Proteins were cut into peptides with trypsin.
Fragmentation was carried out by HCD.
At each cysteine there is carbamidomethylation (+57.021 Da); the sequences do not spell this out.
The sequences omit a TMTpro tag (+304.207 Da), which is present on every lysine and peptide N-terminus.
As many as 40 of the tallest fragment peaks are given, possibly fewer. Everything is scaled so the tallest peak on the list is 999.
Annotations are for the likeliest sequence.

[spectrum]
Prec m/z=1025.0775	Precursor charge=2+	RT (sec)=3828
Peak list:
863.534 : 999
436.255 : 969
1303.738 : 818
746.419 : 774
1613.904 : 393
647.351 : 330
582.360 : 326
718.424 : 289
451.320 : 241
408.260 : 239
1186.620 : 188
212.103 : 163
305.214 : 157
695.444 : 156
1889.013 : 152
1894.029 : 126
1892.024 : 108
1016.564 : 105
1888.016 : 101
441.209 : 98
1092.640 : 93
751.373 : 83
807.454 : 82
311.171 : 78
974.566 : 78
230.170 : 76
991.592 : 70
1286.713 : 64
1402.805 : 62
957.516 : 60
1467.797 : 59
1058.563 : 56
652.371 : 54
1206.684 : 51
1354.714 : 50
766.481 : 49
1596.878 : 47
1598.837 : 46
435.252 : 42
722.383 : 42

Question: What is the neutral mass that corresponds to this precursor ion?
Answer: 2048.140 Da, i.e. (m/z − 1.00728) × 2.

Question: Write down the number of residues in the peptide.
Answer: Peptide length = 13 residues.

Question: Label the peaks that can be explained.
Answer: y1 at 451.320; y2 at 582.360; y3 at 695.444; y4 at 766.481; y5 at 863.534; y6 at 991.592; y7 at 1092.640; y8 at 1206.684; y9 at 1303.738; y9++ at 652.371; y10 at 1402.805; y12 at 1613.904; y12++ at 807.454; b1 at 436.255; b3 at 647.351; b4 at 746.419; b6 at 957.516; b7 at 1058.563; b8 at 1186.620; b10 at 1354.714; b11 at 1467.797; b12 at 1598.837; y6-NH3 at 974.566; y9-NH3 at 1286.713; y12-NH3 at 1596.878; a1 at 408.260; a4 at 718.424; precursor-NH3++ at 1016.564; int PN at 212.103; int PNV at 311.171; int PNTQ at 441.209; tag ion at 305.214

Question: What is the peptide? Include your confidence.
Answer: MPNVPNTQPAIMK
Certainty: 0.99